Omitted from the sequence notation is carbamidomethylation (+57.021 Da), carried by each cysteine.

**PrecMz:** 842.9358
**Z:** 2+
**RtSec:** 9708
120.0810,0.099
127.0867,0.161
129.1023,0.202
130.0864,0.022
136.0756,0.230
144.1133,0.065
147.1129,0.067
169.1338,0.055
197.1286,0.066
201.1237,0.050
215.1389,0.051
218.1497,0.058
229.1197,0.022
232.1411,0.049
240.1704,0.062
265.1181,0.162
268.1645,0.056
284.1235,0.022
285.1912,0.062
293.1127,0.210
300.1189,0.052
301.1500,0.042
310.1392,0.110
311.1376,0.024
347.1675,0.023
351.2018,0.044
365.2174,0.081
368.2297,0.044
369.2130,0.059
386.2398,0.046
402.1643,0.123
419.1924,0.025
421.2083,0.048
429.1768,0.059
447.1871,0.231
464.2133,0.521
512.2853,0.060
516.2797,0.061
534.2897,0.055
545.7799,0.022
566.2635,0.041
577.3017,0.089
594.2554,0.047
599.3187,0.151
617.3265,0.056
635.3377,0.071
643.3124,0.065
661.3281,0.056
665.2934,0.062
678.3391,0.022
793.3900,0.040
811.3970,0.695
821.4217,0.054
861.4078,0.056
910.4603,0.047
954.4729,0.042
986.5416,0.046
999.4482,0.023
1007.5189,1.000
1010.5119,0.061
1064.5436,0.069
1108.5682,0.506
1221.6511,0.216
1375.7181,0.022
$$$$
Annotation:
ion	m/z
y1 +K	147.1129
y2 +A	218.1497
y3 +F	365.2174
y4 +F	512.2853
y5 +S	599.3187
y7 +PD	811.3970
y8 +V	910.4603
y9 +P	1007.5189
y10 +T	1108.5682
y11 +L	1221.6511
b3 +[+43.0058]-YEK	464.2133
b4 +L	577.3017
b5 +T	678.3391
y1-H2O	129.1023
y1-NH3	130.0864
y2-NH3	201.1237
y7-H2O	793.3900
y10-H2O++	545.7799
b3-NH3	447.1871
int. PV-CO	169.1338
int. PV	197.1286
int. LT	215.1389
int. PDS	300.1189
int. PDSFF	594.2554
int. PVPDSF	643.3124
int. PDSFFA	665.2934
imm. F	120.0810
imm. Y	136.0756
Top hit: [+43.0058]-YEKLTPVPDSFFAK
Match probability: 60%
Could also be: YEK[+43.0058]LTPVPDSFFAK, probability 35%
These differ only in where the modification sits.
Species: Homo sapiens

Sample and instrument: The sample derives from Homo sapiens. Experimental condition: strain: LoVo. Proteolysis: trypsin. Fragment ions were generated by HCD.